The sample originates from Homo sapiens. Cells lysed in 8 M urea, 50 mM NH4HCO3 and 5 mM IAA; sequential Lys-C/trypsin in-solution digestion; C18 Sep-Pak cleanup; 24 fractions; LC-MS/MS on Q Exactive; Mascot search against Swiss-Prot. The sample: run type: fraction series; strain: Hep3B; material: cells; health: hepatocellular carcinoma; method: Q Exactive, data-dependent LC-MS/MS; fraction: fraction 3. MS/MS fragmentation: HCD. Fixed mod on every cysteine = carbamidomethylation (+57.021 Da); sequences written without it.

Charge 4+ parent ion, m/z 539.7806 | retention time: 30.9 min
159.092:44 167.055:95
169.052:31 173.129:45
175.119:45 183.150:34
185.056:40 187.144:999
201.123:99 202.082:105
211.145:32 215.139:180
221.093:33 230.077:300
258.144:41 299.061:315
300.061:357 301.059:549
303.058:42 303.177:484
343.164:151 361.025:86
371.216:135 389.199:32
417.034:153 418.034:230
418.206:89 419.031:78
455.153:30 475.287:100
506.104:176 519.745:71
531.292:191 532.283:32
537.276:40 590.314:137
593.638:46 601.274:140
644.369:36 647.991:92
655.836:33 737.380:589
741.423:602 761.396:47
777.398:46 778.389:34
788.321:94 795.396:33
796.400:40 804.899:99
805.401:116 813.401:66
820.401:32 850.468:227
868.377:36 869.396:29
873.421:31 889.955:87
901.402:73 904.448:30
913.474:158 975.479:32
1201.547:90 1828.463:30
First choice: TLYGISHDDLKGDPLLDQR
Probability correct: 99%
Also possible: none close
Mods: none
Formula: C94H150N26O32
Calculated monoisotopic mass: 2155.0909 Da
Explained intensity: 40%
Bond coverage: 10 of 18
Protein's organism: Homo sapiens
Residues the ladder does not order: T1-L2, G4-I5, S6-K11, G12-D13
Matched peaks: 187.144 [a2] | 741.423 [y6] | 303.177 [y2] | 531.292 [y4] | 215.139 [b2] | 913.474 [y8] | 371.216 [y6 2+] | 805.401 [y14 2+ isotope] | 804.899 [y14 2+] | 647.991 [y17 3+] | 418.206 [y3] | 889.955 [y16 2+] | 593.638 [y16 3+] | 175.119 [y1] | 258.144 [internal GIS] | 644.369 [y5] | 455.153 [internal SHDD]